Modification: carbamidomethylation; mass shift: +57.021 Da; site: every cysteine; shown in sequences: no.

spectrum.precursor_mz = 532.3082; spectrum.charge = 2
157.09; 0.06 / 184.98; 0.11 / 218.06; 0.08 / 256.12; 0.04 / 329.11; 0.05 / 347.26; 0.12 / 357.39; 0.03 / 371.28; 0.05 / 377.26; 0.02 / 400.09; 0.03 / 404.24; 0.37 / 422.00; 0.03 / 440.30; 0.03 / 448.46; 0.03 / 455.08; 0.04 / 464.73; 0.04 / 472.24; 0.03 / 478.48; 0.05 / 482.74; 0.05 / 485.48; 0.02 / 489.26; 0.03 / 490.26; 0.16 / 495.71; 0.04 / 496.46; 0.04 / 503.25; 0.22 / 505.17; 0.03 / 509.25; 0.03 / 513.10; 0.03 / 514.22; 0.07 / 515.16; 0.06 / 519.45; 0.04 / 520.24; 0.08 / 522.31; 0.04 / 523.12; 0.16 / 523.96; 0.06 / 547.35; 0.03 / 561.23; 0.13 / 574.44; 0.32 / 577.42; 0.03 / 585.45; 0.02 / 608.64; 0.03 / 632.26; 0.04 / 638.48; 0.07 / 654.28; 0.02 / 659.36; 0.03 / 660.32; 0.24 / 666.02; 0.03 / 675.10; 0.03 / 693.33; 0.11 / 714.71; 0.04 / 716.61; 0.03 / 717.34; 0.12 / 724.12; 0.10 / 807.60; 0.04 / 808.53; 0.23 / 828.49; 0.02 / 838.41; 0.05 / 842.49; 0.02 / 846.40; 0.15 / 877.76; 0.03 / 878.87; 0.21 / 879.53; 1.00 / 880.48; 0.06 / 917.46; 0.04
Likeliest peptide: AIADLAVGEAK[Label:13C(6)] (prob. 0.70); none of these (prob. 0.30)
Peak annotations: y5 at 509.25; y7(2+) at 347.26; y8 at 808.53; y9 at 879.53; b2 at 184.98; b3 at 256.12; b4 at 371.28; b7 at 654.28; a2 at 157.09; y7 or b8-H2O at 693.33; precursor-H2O(2+) at 523.12; y9 iso1 at 880.48

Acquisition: Taxon: Saccharomyces cerevisiae. Conditions of this sample: run type: fraction series; material: daughter cells; time: one synchronized cell cycle from virgin G1 cells; fraction: 3. Digestion was done with trypsin. Spectrometer: LTQ Orbitrap. Low-resolution MS/MS; allow 0.5 m/z on fragment masses.